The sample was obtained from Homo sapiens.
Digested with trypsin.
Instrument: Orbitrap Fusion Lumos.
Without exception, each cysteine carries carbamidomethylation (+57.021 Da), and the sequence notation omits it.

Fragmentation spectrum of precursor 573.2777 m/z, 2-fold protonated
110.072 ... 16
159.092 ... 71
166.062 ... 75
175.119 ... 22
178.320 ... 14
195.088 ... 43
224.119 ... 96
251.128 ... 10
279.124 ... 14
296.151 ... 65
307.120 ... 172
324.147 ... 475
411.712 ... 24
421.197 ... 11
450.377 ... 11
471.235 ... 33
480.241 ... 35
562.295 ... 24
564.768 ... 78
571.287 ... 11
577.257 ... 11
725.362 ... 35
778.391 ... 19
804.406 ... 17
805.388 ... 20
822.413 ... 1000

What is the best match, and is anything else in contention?
WHPYTNTAR
Confidence in the match: 99%

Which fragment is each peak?
175.119 (y1), 562.295 (y5), 725.362 (y6), 822.413 (y7), 411.712 (y7++), 480.241 (y8++), 324.147 (b2), 421.197 (b3), 804.406 (y7-H2O), 805.388 (y7-NH3), 471.235 (y8-H2O++), 296.151 (a2), 564.768 (parent-NH3++), 110.072 (H immonium), 159.092 (W immonium)

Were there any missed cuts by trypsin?
No, none.

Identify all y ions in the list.
y1, y5, y6, y7 and y8.

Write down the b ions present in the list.
b2 and b3.

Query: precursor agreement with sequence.
The theoretical value, m/z 573.2780, yields a relative error of -0.5 ppm.